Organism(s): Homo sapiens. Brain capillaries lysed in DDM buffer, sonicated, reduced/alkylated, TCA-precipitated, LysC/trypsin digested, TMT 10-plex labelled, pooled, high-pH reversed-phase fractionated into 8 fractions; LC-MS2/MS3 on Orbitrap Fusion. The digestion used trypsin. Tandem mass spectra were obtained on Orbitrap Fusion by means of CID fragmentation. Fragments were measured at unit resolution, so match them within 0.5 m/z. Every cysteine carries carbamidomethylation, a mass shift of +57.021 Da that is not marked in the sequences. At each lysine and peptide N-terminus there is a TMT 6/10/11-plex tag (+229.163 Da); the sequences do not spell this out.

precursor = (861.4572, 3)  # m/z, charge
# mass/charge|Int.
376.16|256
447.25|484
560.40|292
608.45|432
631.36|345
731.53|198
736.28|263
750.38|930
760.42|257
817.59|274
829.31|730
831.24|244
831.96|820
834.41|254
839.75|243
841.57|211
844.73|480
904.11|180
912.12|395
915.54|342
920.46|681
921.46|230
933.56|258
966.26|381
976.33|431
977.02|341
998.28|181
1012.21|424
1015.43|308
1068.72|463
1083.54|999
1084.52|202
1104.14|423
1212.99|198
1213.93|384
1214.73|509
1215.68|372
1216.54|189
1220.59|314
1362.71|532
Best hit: LAEMGLATQAFHYCEAIAK
Certainty: 0.99
Modified residues: only the fixed ones
Formula: C110[13C]8H186N26[15N]2O32S2
Theoretical neutral mass: 2581.3438 Da
Bond coverage: 11 of 18
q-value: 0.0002
Organism: Homo sapiens
Order taken from the database: L1-G5, L6-A7, T8-A10
Peak assignments: 376.16 y1, 447.25 y2, 560.40 y3, 631.36 y4, 760.42 y5, 920.46 y6, 1083.54 y7, 1220.59 y8, 834.41 y12^2, 731.53 b5, 915.54 b7, 608.45 b10^2, 1362.71 b11, 750.38 b12^2, 831.96 b13^2, 912.12 b14^2, 976.33 b15^2, 1012.21 b16^2, 1068.72 b17^2, 1104.14 b18^2, 921.46 y6 M+1, 1084.52 y7 M+1